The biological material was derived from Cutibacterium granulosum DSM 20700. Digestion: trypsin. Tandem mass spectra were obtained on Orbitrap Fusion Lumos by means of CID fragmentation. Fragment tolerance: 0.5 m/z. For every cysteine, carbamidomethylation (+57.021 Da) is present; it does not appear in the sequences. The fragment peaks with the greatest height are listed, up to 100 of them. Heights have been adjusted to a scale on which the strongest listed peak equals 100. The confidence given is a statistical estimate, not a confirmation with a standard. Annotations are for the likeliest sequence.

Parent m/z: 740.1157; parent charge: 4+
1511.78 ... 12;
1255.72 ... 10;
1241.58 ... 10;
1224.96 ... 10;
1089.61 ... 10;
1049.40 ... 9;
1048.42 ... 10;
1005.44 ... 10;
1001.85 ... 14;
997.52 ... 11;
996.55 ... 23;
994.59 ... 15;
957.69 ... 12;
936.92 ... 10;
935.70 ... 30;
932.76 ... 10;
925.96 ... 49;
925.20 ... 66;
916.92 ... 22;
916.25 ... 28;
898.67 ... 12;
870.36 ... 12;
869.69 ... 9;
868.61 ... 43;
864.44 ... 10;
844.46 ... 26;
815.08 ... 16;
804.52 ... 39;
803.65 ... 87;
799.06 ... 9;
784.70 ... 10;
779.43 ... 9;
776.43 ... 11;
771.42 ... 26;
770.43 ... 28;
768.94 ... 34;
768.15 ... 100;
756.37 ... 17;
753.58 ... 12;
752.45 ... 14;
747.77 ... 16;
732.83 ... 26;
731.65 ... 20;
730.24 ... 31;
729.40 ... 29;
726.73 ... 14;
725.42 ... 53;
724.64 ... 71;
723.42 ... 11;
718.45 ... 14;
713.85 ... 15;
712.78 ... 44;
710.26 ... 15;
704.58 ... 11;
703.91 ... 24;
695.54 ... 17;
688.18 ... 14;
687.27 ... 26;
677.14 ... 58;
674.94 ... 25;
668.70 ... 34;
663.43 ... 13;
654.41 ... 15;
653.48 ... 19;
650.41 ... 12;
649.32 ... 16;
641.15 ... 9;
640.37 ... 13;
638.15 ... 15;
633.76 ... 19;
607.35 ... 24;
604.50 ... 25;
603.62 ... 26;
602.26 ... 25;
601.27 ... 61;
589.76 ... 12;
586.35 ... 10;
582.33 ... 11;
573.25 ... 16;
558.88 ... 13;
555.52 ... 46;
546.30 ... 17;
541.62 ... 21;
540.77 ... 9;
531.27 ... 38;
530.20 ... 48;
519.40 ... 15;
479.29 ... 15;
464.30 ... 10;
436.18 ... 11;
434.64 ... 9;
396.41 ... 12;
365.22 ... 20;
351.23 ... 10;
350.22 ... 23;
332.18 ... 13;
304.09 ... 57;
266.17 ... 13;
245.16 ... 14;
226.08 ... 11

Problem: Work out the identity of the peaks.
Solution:
  304.09 y(2)
  332.18 b(3)-H2O
  350.22 b(3)
  365.22 y(6)++
  479.29 b(4)
  530.20 y(4)
  555.52 b(9)++
  601.27 y(5)
  602.26 y(5) iso1
  607.35 b(5)
  677.14 b(11)++
  712.78 b(12)++
  724.64 y(12)++
  729.40 y(6)
  730.24 y(19)+++
  756.37 b(13)++
  768.15 y(13)++
  770.43 b(6)
  803.65 y(14)++
  844.46 y(7)
  925.20 y(16)++
  935.70 b(16)++
  996.55 b(8)
  997.52 b(8) iso1

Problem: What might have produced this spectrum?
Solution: VLHEKYPELNEASPFDMIDKAPEER
Conf.: firm

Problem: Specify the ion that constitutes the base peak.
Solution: m/z 768.15, ion y(13)++, the last 13 residues (SPFDMIDKAPEER), charge 2+.